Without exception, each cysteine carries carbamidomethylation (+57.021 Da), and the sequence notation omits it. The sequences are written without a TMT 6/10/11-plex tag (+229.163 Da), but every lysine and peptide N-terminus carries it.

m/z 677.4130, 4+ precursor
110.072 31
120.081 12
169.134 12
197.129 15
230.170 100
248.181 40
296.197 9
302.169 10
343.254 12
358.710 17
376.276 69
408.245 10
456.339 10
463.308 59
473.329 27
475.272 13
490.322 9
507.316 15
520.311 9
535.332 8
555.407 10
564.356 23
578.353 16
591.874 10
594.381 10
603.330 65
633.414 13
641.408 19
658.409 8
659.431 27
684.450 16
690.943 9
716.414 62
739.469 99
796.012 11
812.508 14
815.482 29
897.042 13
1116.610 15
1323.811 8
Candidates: {"SSAQLVVSDIPVVLTRPLEPK": "99%"}
Modifications: only the fixed ones
Calculated mass: 2705.6097 Da
Precursor mass error: +4.9 ppm
Bonds covered: 14 of 20
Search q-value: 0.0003
Protein: Obscurin (Obscn, A2AAJ9)
Position in protein: 2890-2910
Precursor neutral mass: 2705.623 Da
Order taken from the database: S1-A3, S8-D9, T15-R16, P17-E19
Matched peaks: 230.170 [cleaved tag], 739.469 [y11(2+)], 376.276 [y1], 603.330 [b4], 716.414 [b5], 815.482 [b6], 473.329 [y2], 641.408 [y9(2+)], 197.129 [int. PV], 1116.610 [b9], 812.508 [y5], 897.042 [y14(2+)], 475.272 [b3], 169.134 [int. PV-CO], 796.012 [y12(2+)], 591.874 [y8(2+)], 690.943 [y10(2+)], 296.197 [int. PVV], 535.332 [y7(2+)]

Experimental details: The sample was obtained from Mus musculus. Conditions of this sample: strain: C57BL/6J; material: heart left ventricle. Proteins were proteolysed with trypsin. These are HCD spectra acquired on Q Exactive.